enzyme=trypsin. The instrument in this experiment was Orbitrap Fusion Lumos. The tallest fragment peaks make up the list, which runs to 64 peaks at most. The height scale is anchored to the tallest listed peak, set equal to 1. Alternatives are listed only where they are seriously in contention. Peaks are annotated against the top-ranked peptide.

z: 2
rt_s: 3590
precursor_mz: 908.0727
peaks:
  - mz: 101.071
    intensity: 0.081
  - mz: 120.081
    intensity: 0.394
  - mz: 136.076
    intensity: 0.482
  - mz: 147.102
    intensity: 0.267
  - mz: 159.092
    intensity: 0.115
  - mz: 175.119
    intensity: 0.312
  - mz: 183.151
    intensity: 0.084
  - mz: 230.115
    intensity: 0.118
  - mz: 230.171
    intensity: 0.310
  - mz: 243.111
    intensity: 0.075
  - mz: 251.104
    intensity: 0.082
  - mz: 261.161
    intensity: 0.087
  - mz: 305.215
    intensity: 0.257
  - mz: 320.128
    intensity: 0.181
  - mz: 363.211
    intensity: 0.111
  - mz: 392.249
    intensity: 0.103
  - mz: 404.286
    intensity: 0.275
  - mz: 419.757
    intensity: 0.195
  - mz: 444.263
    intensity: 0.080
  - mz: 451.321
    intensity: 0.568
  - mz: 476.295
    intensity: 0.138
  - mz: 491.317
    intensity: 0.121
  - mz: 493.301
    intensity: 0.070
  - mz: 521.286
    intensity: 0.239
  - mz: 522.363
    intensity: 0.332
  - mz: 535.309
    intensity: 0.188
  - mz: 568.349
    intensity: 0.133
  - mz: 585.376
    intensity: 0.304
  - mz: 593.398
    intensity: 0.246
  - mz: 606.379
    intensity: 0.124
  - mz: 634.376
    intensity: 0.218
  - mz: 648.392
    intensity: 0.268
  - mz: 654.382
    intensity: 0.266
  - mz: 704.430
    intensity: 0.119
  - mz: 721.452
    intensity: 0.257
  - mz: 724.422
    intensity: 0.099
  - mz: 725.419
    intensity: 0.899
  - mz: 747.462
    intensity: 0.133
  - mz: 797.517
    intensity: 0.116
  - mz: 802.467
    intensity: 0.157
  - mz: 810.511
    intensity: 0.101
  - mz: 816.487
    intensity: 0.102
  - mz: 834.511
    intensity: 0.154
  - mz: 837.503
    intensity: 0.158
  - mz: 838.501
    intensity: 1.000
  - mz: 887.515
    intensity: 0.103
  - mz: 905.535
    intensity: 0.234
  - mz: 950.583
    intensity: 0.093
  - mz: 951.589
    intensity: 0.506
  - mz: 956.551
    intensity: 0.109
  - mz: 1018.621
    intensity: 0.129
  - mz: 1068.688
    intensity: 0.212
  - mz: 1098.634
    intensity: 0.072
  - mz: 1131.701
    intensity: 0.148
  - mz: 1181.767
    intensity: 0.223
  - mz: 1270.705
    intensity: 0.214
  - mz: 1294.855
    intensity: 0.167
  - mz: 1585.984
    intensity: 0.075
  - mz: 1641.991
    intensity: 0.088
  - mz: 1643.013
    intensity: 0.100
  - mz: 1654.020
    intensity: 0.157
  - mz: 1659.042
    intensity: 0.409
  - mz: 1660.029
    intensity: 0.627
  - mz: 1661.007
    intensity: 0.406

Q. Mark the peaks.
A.
- y1+, 175.119
- y5+, 585.376
- cleaved tag, 305.215
- b2+, 521.286
- b6+, 905.535
- y11+, 1181.767
- b3+, 634.376
- y10+, 1068.688
- y12+, 1294.855
- b8+, 1131.701
- y5-NH3+, 568.349
- b4+, 747.462
- b7+, 1018.621
- a3+, 606.379
- y7+, 797.517
- b1+, 392.249
- b6-H2O+, 887.515
- b5-H2O+, 816.487
- a2+, 493.301

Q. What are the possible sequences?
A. (+304.21)-SEILSAILVPLTVR (confidence 99%)
Likely interfering peptide: (+304.21)-VSYALLFGDYLTQNIQAAK(+304.21) (3+), giving y1+ 451.321, b2+ 491.317, y2+ 522.363, y3+ 593.398, b3+ 654.382, y4+ 721.452, b4+ 725.419, b5+ 838.501, b6+ 951.589, b9+ 1270.705